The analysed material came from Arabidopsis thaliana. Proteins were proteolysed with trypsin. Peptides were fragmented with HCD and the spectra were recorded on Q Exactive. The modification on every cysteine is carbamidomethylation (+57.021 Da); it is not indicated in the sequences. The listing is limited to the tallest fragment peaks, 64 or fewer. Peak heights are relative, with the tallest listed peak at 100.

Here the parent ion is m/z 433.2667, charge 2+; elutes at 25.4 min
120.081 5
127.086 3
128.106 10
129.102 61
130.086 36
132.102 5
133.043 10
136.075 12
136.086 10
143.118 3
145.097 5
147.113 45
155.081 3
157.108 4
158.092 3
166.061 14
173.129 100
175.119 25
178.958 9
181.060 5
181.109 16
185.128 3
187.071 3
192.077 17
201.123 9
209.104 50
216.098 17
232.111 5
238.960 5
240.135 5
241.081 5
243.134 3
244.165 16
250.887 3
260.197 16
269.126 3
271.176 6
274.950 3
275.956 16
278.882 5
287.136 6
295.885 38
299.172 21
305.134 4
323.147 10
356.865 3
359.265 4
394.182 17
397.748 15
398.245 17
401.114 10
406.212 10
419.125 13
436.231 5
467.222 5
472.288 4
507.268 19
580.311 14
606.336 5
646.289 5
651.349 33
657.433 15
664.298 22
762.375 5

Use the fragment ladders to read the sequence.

The precursor ion (m/z 433.2667, charge 2+) has a neutral mass of 864.519 Da.

The y ladder begins at 19.018 (water plus a proton) and is read from the C-terminus:
y1 147.113: +128.095 = K
y2 260.197: +113.084 = L/I
y3 359.265: +99.068 = V
y(n) 657.433: +298.168 = a gap of unknown composition
Step from the last y ion to MH+: 208.09 = a gap that could be A + H

b ladder, starting at 1.007 for a proton, read from the N-terminus:
b2 209.104: +208.097 = a gap that could be A + H
b3 323.147: +114.043 = N
b4 394.182: +71.035 = A
b5 507.268: +113.086 = L/I
b6 606.336: +99.068 = V
Interval from the last b ion to the full peptide (MH+ less H2O): 241.18 = a gap that could be K + L/I

What the steps support is <gap 208.097>NALVLK; they leave the rest open. Mass does not tell L from I, so L stands for either.

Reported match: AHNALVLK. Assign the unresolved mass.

- AH: calculated 208.096, observed 208.097
Its calculated mass is 864.518 Da, and the precursor gives 864.519.

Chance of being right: 99%
Fragment matches: [(147.11, "y1"), (260.20, "y2"), (359.27, "y3"), (657.43, "y6"), (397.75, "y7²⁺"), (209.10, "b2"), (323.15, "b3"), (394.18, "b4"), (507.27, "b5"), (606.34, "b6"), (129.10, "y1-H2O"), (130.09, "y1-NH3"), (305.13, "b3-H2O"), (181.11, "a2"), (299.17, "internal-NAL"), (436.23, "internal-HNAL")]